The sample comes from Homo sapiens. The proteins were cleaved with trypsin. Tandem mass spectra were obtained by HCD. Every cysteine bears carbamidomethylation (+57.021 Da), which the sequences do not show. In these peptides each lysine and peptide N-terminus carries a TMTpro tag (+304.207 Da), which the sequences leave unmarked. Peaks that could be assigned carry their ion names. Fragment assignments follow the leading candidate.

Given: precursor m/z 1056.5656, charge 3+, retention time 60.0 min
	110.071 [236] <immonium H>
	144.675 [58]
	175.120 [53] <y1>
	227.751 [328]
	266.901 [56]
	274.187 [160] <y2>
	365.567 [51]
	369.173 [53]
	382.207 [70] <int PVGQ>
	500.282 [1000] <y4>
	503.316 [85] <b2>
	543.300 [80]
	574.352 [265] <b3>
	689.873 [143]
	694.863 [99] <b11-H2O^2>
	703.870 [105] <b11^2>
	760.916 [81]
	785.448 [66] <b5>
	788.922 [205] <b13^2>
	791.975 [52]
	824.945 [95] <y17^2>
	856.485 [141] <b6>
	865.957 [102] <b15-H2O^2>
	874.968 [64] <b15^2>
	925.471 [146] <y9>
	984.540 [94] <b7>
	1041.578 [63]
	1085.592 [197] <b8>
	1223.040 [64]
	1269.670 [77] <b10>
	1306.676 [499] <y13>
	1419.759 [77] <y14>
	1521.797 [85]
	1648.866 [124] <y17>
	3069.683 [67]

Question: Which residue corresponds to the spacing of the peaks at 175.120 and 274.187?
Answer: The separation is 99.067, consistent with valine (V) at residue mass 99.068.

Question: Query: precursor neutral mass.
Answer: Computed: 3166.675 Da. Method: (m/z − 1.00728) × 3.

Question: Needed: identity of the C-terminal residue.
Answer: Arginine (R).

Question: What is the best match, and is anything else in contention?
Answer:
  PTAPNAQTPSHLGATLPVGQPVGGDPEVR (confidence 99%)

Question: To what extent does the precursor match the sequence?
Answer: A theoretical m/z of 1056.5638 puts the error at +1.7 ppm.